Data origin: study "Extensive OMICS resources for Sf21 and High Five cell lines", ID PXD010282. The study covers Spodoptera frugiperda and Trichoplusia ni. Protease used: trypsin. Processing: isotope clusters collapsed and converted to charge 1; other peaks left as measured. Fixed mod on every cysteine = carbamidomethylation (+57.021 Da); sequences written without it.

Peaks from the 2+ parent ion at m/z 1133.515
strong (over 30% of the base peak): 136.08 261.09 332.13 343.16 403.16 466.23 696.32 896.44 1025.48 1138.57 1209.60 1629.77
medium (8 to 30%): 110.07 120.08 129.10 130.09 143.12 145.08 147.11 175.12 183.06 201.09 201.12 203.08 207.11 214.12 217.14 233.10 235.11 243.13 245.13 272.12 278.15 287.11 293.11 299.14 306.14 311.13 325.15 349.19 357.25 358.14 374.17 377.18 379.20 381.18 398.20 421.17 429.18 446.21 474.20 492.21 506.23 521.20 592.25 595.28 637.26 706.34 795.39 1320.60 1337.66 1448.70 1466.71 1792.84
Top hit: MEAAAYYEQALETVTESTMK [near certain, 99%]
Modified residues: none
Calculated mass: 2265.0181 Da
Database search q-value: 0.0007
Measured neutral mass: 2265.015 Da
Order not fixed by the main ion series: M1-E2
Peak labels:
332.13: b3+
261.09: b2+
696.32: y6+
136.08: Imm-Y
1209.60: y11+
896.44: y8+
1025.48: y9+
466.23: y4+
403.16: b4+
1138.57: y10+
1629.77: y14+
343.16: int(EAAA)
1466.71: y13+
147.11: y1+
272.12: int(EAA)
1337.66: y12+
233.10: a2+
474.20: b5+
214.12: int(AAA)
1792.84: y15+
129.10: y1-H2O+
795.39: y7+
595.28: y5+
306.14: int(AAY)
379.20: y3+
235.11: int(AY)
207.11: int(AY-CO)
637.26: b6+
1448.70: y13-H2O+
278.15: y2+
421.17: int(YEQ)
446.21: a5+
201.09: int(EA)
377.18: int(AAAY)
130.09: y1-NH3+
243.13: int(LE)
492.21: int(YEQA)
201.12: int(TV)